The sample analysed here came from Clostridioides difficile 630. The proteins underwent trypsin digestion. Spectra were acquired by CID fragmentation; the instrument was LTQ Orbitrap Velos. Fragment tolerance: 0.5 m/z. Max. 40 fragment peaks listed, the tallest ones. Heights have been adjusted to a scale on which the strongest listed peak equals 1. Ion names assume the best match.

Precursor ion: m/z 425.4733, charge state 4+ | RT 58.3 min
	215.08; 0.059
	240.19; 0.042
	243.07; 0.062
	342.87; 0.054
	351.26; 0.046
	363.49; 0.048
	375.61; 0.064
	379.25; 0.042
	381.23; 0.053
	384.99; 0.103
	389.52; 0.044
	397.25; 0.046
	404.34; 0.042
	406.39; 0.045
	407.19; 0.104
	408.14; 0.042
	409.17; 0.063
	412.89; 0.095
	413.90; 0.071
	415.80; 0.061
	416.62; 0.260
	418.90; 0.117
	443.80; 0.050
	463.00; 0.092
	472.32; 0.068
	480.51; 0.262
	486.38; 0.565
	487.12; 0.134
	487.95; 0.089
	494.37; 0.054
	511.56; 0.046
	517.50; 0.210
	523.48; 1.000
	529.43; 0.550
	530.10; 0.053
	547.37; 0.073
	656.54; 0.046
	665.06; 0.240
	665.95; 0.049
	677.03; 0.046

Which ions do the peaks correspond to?
mz,ion
523.48,y14-H2O+++
486.38,y13+++
529.43,y14+++
665.06,y12++
487.12,y9++
384.99,b10+++
412.89,y8-H2O++
547.37,y5
243.07,b2
215.08,a2
677.03,b12++

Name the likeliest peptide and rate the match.
LEKPEEMTGHSLISK
Reliability: 98%
Alternative assignments: none close

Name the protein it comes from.
2,3-bisphosphoglycerate-independent phosphoglycerate mutase (gpmI, Q181T7), residues 496 to 510.

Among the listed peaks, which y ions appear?
y5, y9, y12, y13 and y14.

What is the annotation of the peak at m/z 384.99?
Ion b10+++ is the peak at m/z 384.99: the first 10 residues (LEKPEEMTGH), charge 3+.